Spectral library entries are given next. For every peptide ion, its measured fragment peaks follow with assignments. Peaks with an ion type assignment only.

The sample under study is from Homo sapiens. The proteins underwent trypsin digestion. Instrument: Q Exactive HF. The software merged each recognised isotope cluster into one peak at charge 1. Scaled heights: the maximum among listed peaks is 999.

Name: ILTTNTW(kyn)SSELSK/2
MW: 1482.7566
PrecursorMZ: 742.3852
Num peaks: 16
147.113 175 y_1
199.180 999 a_2
203.103 141 int(TT)
215.139 178 int(LT)
227.174 667 b_2
234.145 287 y_2
310.216 130 b_3-H2O
328.220 134 b_3
347.228 230 y_3
650.332 293 y_6
840.411 223 y_7
941.449 293 y_8
1055.493 245 y_9
1156.537 484 y_10
1240.567 181 y_11-NH3
1257.577 507 y_11
Confidence: very likely, 90%